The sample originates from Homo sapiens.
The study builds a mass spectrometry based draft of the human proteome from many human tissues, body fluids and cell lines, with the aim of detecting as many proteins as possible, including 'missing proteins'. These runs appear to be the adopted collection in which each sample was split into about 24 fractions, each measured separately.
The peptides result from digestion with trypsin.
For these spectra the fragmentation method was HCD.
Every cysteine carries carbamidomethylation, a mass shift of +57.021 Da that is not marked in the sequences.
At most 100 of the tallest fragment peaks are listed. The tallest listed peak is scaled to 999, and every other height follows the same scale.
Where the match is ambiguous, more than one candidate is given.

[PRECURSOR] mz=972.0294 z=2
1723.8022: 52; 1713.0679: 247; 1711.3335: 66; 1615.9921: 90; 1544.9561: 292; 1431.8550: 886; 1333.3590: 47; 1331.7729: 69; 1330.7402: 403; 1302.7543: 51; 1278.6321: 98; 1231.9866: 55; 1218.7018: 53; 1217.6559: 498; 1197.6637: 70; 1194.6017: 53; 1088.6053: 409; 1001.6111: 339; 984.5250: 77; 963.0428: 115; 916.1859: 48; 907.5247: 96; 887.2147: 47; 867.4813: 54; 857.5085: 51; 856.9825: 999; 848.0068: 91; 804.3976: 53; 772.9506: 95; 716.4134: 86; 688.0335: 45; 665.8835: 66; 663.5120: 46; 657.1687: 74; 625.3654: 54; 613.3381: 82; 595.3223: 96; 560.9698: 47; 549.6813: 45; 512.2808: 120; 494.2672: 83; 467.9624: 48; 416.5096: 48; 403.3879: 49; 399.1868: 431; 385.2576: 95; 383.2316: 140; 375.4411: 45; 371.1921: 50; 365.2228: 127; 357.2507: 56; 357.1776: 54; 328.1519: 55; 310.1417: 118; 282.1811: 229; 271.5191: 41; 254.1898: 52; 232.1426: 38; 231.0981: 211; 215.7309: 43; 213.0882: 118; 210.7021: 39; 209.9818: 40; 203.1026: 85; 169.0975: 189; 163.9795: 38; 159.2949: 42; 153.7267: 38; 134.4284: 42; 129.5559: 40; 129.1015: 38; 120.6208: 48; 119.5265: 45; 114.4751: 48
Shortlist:
#1 [Acetyl]-STPAITLESPDIKYPLR - 0.99
Modifications: acetylation on the N-terminus | Calculated monoisotopic mass: 1942.0411 Da | Precursor mass error: +1.6 ppm | Intensity explained: 48% | Protein: NADH-cytochrome b5 reductase 3 (CYB5R3, P00387) | Location: 30-46 | Measured neutral mass: 1942.044 Da | Order not fixed by the main ion series: S1-T2, S9-Y14, P15-R17
Fragment annotation: internal PA = 169.0975, a2 = 203.1026, b2-H2O = 213.0882, b2 = 231.0981, internal PAI = 282.1811, b3-H2O = 310.1417, b3 = 328.1519, a4 = 371.1921, internal TPAI = 383.2316, y3 = 385.2576, b4 = 399.1868, b5-H2O = 494.2672, b5 = 512.2808, y11++ = 665.8835, y13++ = 772.9506, y15++ = 856.9825, y9 = 1088.6053, y10 = 1217.6559, y11 = 1330.7402